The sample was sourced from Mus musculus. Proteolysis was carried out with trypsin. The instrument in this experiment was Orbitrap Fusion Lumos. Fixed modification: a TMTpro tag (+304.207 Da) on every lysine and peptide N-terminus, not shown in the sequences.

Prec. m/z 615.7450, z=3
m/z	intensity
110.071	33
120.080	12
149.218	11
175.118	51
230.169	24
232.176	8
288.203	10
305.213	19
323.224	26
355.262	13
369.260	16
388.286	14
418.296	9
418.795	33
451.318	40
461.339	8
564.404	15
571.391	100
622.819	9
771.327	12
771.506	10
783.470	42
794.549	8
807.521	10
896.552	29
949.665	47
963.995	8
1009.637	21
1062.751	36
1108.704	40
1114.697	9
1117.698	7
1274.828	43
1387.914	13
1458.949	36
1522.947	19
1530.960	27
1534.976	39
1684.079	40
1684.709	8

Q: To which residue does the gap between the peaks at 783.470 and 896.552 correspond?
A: The step is 113.082; leucine or isoleucine (L/I) has residue mass 113.084 and matches it.

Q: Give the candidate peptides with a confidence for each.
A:
#1 KVILPDLAVLR (0.99)

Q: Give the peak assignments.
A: 571.391 is y5, 175.118 is y1, 949.665 is b3, 1274.828 is b6, 783.470 is y7, 1108.704 is y10, 1062.751 is b4, 1458.949 is b8, 418.795 is b2++, 896.552 is y8, 1009.637 is y9, 305.213 is cleaved tag, 369.260 is b1++, 1387.914 is b7, 288.203 is y2

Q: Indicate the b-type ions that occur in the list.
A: b1, b2, b3, b4, b6, b7 and b8.

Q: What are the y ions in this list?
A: y1, y2, y5, y7, y8, y9 and y10.